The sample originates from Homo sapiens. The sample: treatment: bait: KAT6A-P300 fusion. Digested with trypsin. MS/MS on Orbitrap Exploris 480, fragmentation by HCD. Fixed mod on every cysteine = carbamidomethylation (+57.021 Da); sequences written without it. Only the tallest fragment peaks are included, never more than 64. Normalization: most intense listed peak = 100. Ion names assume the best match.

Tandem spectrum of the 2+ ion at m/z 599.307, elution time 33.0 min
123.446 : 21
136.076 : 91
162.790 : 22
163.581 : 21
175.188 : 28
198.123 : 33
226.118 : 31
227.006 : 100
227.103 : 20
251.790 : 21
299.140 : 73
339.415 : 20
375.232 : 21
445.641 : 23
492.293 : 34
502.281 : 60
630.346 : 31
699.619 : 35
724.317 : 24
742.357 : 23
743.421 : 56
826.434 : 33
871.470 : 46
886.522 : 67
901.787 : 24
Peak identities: y4 = 502.281, y5 +Q = 630.346, y6 +L = 743.421, y7 +Q = 871.470, a2 = 299.140, imm Y = 136.076
Match: YYQLQPMVR
Confidence: 99%
Close rivals: none close
Theoretical neutral mass: 1196.6012 Da
Intensity explained: 37%
Bonds covered: 4 of 8
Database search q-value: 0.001
Organism: Homo sapiens